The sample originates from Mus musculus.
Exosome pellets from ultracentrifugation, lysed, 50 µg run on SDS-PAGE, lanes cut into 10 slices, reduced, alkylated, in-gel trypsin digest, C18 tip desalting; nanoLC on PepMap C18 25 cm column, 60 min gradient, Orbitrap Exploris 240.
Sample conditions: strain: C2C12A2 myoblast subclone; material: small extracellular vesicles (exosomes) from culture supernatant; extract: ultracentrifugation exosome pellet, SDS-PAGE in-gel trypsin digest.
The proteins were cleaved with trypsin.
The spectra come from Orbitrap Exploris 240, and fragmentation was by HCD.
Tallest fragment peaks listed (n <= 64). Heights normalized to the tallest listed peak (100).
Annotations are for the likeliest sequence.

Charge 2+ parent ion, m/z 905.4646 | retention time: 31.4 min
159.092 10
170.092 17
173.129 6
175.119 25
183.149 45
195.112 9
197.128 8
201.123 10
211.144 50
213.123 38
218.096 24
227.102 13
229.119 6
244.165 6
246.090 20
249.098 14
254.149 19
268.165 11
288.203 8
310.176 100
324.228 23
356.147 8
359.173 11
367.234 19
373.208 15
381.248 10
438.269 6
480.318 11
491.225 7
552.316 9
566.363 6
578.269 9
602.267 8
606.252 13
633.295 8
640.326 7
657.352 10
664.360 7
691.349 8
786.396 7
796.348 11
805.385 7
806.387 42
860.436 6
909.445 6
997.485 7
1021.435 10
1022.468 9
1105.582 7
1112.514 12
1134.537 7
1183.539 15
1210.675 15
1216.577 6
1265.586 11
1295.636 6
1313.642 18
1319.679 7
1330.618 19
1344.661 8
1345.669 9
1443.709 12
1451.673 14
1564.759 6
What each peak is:
y2 +PP 213.123
y3 +P 310.176
y4 +K 438.269
y6 +DS 640.326
y9 +ELD 997.485
y10 +D 1112.514
y11 +A 1183.539
y12 +F 1330.618
y13 +I 1443.709
b3 +GVP 254.149
b4 +I 367.234
b5 +I 480.318
y2-H2O 195.112
PII internal 324.228
Peptide: GVPIIFADELDDSKPPP
Chance of being right: 99%
Calculated monoisotopic mass: 1808.9196 Da
Mass error: -2.8 ppm
Cleavages seen: 10 of 16
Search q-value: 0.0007
Protein: Dystroglycan 1 (Dag1, Q62165)
Position in protein: 793-809
Observed mass: 1808.915 Da
Specificity: one end was not made by the enzyme